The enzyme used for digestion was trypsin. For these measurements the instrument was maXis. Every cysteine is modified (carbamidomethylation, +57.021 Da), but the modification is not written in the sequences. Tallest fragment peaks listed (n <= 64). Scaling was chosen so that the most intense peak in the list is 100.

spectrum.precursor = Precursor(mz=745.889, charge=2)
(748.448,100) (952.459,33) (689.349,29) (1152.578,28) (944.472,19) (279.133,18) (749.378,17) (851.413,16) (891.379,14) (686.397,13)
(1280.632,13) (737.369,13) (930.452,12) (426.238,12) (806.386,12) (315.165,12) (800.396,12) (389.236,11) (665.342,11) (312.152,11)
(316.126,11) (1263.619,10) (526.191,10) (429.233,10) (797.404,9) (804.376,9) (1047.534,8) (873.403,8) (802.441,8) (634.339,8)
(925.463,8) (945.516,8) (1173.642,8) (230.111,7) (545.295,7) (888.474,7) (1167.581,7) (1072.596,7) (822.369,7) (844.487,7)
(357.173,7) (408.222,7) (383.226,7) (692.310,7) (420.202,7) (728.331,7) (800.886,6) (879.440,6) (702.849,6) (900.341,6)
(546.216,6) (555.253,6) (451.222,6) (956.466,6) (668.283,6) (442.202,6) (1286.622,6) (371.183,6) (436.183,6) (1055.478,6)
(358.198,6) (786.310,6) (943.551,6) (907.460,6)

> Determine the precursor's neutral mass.
M = (m/z − 1.00728) × 2 = 1489.763 Da.

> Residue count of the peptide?
Residue count: 13.

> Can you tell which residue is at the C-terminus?
Lysine, i.e. K.

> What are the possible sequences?
1) LPQSITGEEFLEK (confidence 0.99)

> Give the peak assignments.
- y3, 389.236
- y5, 665.342
- y7, 851.413
- y8, 952.459
- y10, 1152.578
- y11, 1280.632
- y12^2, 689.349
- b4, 426.238
- y9-H2O, 1047.534
- y11-NH3, 1263.619
- b4-H2O, 408.222
- p-NH3^2, 737.369

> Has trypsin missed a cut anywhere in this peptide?
Missed cleavages: none.

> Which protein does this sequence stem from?
L-arabinokinase (AN1_LOCUS14623, A0A654FI53), residues 798 to 810 (not unique: other genes encoding it, 4).

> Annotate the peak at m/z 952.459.
m/z 952.459 is labelled y8, which refers to the last 8 residues (TGEEFLEK), charge 1+.

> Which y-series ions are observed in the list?
y3, y5, y7, y8, y10, y11 and y12.